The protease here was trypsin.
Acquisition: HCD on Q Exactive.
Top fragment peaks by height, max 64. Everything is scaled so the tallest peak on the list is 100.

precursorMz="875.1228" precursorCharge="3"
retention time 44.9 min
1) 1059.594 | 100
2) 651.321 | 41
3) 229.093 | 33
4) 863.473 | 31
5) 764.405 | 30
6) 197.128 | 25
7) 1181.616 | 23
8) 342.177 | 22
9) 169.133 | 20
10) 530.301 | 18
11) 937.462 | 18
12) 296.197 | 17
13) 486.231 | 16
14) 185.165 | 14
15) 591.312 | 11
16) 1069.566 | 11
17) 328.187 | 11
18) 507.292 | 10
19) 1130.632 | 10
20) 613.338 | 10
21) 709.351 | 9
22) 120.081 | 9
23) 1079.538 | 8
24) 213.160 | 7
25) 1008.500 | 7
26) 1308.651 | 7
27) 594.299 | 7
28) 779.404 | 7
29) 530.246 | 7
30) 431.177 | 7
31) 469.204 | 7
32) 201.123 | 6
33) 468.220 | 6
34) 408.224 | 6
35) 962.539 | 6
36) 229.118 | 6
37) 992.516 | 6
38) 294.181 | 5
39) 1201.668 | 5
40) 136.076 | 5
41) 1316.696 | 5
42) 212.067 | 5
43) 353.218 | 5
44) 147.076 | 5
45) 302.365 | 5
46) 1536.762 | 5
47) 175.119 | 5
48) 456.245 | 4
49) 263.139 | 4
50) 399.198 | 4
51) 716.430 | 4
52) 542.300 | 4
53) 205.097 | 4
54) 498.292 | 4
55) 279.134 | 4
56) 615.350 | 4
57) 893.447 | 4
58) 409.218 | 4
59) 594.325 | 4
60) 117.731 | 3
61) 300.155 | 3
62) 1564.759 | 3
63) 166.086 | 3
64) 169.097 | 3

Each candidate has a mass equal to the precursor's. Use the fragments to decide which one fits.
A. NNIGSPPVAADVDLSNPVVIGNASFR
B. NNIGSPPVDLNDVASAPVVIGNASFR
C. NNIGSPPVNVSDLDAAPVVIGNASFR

It is C, NNIGSPPVNVSDLDAAPVVIGNASFR.

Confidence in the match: 99%
Matched peaks:
y1 +R: 175.12
y3 +SF: 409.22
y5 +NA: 594.30
y6 +G: 651.32
y7 +I: 764.41
y8 +V: 863.47
y9 +V: 962.54
y10 +P: 1059.59
y10(2+): 530.30
y11 +A: 1130.63
y12 +A: 1201.67
y13 +D: 1316.70
y21(2+): 1069.57
b2 +NN: 229.09
b3 +I: 342.18
b4 +G: 399.20
b5 +S: 486.23
b8 +PPV: 779.40
b9 +N: 893.45
b10 +V: 992.52
b11 +S: 1079.54
b16: 1564.76
b2-NH3: 212.07
b5-H2O: 468.22
b5-NH3: 469.20
a16: 1536.76
AP internal: 169.10
PV-CO internal: 169.13
VI-CO internal: 185.17
PV internal: 197.13
DL-CO internal: 201.12
VI internal: 213.16
DL internal: 229.12
PPV internal: 294.18
PVV internal: 296.20
LDA internal: 300.16
PPVN internal: 408.22
SDLD internal: 431.18
PPVNV internal: 507.29
PPVNVS internal: 594.33
immonium F: 120.08